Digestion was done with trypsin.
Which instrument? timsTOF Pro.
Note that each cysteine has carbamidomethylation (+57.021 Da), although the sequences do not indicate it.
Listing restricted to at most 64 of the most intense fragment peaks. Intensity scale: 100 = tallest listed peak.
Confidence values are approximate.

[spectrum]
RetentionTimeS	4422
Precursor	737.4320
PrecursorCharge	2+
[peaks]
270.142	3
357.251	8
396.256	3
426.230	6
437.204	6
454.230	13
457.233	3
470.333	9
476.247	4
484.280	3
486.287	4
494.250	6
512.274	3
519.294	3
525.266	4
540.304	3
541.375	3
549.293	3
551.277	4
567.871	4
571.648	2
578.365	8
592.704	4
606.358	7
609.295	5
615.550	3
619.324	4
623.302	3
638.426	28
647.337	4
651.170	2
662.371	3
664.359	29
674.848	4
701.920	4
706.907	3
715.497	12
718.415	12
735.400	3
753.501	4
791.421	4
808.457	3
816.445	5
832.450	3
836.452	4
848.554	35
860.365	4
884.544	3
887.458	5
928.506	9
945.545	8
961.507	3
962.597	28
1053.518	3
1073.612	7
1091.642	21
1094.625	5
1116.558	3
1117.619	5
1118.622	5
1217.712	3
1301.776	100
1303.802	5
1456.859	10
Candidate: ATPLENPIPAIPLK
Conf.: 0.99
Other possibilities: none close
PTMs: none | Elemental formula: C69H116N16O19 | Monoisotopic mass: 1472.8603 Da | Precursor error: -7.3 ppm | Intensity explained: 53% | Bond coverage: 10 of 13 | Precursor neutral mass: 1472.849 Da
Assignments: {"357.251": "y3 +PLK", "470.333": "y4 +I", "541.375": "y5 +A", "638.426": "y6 +P", "848.554": "y8 +PI", "962.597": "y9 +N", "1091.642": "y10 +E", "1301.776": "y12 +PL", "701.920": "y13(2+) +T", "270.142": "b3 +ATP", "512.274": "b5 +LE", "836.452": "b8 +NPI", "1117.619": "b11 +PAI", "609.295": "b6-NH3", "808.457": "a8", "454.230": "PLEN internal", "1118.622": "b11+i"}